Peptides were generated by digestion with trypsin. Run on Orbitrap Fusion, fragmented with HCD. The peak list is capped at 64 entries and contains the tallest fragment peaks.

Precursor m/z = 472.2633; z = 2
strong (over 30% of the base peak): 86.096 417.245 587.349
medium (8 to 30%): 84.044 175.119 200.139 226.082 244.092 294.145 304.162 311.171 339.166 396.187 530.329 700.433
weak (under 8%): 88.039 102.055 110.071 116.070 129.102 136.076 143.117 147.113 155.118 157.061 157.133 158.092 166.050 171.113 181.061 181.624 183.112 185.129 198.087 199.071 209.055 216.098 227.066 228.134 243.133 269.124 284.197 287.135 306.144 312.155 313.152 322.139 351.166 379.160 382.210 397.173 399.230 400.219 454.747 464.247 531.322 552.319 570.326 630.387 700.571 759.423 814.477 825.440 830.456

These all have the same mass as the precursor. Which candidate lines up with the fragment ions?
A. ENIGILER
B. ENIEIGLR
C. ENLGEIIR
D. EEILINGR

A, sequence ENIGILER.

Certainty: firm, 99%
Fragment annotation:
- 175.12: y1
- 304.16: y2
- 417.25: y3
- 530.33: y4
- 587.35: y5
- 700.43: y6
- 814.48: y7
- 244.09: b2
- 158.09: y1-NH3
- 287.14: y2-NH3
- 400.22: y3-NH3
- 570.33: y5-NH3
- 226.08: b2-H2O
- 227.07: b2-NH3
- 339.17: b3-H2O
- 396.19: b4-H2O
- 397.17: b4-NH3
- 102.06: a1
- 216.10: a2
- 143.12: int IG-CO
- 171.11: int IG
- 200.14: int NI-CO
- 228.13: int NI
- 243.13: int LE
- 284.20: int IGI
- 84.04: immonium E-H2O
- 86.10: immonium L/I